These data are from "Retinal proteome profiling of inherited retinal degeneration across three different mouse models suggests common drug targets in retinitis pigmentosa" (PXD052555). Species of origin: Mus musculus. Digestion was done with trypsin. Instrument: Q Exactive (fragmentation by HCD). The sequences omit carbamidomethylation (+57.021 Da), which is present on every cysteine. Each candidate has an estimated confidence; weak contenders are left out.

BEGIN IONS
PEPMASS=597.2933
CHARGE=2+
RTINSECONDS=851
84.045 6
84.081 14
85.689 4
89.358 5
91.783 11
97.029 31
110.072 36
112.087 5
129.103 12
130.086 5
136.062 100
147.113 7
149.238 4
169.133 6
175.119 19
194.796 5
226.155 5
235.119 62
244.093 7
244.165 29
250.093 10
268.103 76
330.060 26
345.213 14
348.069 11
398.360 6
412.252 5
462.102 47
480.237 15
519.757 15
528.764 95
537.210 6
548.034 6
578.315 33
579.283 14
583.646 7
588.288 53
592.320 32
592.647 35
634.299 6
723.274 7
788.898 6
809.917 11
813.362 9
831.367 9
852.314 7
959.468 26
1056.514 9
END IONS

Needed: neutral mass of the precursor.
With 1.00728 as the proton mass, (m/z − 1.00728) × 2 = 1192.572 Da.

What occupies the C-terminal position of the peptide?
K = lysine.

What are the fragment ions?
147.113 [y1+ +K] | 244.165 [y2+ +P] | 345.213 [y3+ +T] | 634.299 [y6+ +SSD] | 959.468 [y9+ +PVE] | 480.237 [y9++] | 1056.514 [y10+ +P] | 528.764 [y10++] | 235.119 [b2+ +HP] | 129.103 [y1-H2O+] | 130.086 [y1-NH3+] | 226.155 [y2-H2O+] | 519.757 [y10-H2O++] | 831.367 [b8-H2O+] | 588.288 [prec-H2O++] | 84.045 [Imm-E-H2O] | 84.081 [Imm-K-NH3] | 110.072 [Imm-H]

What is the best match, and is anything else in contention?
HPPVESSDTPK [0.99]

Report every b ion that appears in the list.
b2.

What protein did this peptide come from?
DNA (cytosine-5)-methyltransferase 3A (Dnmt3a, O88508), residues 54 to 64.

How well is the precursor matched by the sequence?
The error is -0.3 ppm, given a calculated m/z of 597.2935.

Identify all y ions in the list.
y1, y2, y3, y6, y9 and y10.